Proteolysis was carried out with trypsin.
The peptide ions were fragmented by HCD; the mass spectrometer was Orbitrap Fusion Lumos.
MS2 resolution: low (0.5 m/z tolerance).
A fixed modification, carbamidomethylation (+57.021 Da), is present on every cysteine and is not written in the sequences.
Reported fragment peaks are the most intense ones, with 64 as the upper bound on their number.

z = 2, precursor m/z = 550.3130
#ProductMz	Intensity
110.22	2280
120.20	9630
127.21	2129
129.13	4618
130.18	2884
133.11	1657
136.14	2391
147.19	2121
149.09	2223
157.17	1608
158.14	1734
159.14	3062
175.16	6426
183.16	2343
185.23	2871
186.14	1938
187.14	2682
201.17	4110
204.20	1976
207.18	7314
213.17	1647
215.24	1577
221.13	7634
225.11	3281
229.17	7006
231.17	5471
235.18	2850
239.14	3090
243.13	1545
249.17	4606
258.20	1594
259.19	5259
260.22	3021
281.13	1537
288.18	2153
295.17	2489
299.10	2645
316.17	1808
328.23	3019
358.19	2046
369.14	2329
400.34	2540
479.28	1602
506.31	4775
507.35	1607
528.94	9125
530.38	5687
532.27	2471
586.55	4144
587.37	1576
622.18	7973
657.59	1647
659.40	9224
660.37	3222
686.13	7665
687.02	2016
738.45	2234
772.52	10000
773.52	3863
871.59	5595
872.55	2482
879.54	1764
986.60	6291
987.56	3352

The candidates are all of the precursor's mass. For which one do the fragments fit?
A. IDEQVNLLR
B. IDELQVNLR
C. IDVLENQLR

IDVLENQLR, candidate C.

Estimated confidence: 0.99
Explained peaks: 772.52: y6; 659.40: y5; 229.17: b2; 175.16: y1; 986.60: y8; 530.38: y4; 871.59: y7; 201.17: a2; 773.52: y6 iso1; 987.56: y8 iso1; 660.37: y5 iso1; 328.23: b3; 872.55: y7 iso1; 288.18: y2; 158.14: y1-NH3; 157.17: y1-H2O